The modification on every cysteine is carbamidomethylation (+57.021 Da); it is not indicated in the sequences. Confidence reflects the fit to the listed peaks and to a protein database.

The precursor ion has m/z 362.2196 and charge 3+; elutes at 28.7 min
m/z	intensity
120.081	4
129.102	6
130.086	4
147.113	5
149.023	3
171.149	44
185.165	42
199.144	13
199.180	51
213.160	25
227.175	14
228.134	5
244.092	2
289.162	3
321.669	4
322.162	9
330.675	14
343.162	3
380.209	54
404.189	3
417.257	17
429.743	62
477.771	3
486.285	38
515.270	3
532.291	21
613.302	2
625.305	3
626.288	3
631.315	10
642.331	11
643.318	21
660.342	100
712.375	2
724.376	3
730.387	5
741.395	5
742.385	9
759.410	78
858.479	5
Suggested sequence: ILVVQDRNK
P(correct): 0.99
Precursor error: -2.8 ppm
Explained intensity: 91%
Protein: Nucleoside diphosphate-linked moiety X motif 6 (NUDT6, P53370)
Position in protein: 158-166
Protein's organism: Homo sapiens
Precursor neutral mass: 1083.637 Da
Order not fixed by the main ion series: Q5-D6, R7-N8
Ions assigned:
- 147.113: y1
- 417.257: y3
- 660.342: y5
- 330.675: y5(2+)
- 759.410: y6
- 380.209: y6(2+)
- 858.479: y7
- 429.743: y7(2+)
- 486.285: y8(2+)
- 227.175: b2
- 129.102: y1-H2O
- 130.086: y1-NH3
- 642.331: y5-H2O
- 643.318: y5-NH3
- 321.669: y5-H2O(2+)
- 322.162: y5-NH3(2+)
- 741.395: y6-H2O
- 742.385: y6-NH3
- 477.771: y8-NH3(2+)
- 199.180: a2
- 171.149: int VV-CO
- 185.165: int LV-CO
- 199.144: int VV
- 213.160: int LV
- 228.134: int VQ
- 244.092: int QD
- 343.162: int VQD

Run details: The sample material stems from Homo sapiens. The digestion used trypsin. Ion dissociation was performed by HCD.